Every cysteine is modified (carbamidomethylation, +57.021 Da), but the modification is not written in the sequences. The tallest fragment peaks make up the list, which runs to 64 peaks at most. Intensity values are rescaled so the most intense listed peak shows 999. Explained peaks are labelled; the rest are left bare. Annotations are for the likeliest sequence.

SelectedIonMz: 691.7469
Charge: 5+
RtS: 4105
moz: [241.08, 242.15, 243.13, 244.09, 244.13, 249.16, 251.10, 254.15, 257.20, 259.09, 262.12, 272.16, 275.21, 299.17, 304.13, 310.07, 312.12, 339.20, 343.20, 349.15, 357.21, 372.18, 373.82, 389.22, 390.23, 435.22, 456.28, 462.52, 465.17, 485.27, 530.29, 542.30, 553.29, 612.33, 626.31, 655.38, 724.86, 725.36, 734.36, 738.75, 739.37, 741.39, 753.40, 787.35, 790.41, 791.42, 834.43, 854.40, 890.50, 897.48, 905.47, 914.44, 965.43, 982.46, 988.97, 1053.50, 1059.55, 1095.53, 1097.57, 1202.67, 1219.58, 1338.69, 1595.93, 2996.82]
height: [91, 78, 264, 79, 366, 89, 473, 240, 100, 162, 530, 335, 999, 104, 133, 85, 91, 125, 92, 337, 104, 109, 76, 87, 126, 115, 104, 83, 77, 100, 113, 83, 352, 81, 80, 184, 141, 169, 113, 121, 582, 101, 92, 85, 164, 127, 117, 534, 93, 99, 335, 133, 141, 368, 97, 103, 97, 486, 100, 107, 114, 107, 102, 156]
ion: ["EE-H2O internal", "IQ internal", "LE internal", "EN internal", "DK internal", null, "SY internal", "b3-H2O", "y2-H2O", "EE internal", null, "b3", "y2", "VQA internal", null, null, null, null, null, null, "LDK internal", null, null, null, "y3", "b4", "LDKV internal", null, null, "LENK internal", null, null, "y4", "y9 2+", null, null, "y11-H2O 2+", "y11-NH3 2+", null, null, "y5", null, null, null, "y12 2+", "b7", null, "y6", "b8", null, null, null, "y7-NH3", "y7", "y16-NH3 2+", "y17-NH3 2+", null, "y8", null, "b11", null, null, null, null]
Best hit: LASYLDKVQALEEANNDLENKIQDWYDKK via the M+1 peak, probability 85%
Molecular formula: C153H237N39O52
Intensity explained: 63%
Backbone bonds with an ion: 14 of 28
Measured neutral mass: 3453.698 Da (M+1 peak)

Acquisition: The sample material stems from Homo sapiens. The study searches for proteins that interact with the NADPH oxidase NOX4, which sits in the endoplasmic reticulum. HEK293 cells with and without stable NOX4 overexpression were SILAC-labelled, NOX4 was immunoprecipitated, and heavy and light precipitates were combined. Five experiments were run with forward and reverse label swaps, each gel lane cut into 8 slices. Sample details: strain: HEK293; material: NOX4 co-immunoprecipitate from cell lysate; treatment: bait: anti-NOX4 antibody; mixed: NOX4 overexpressing versus control HEK293 cells; fraction: gel slice 06. Proteolysis was carried out with trypsin. Fragmentation: HCD.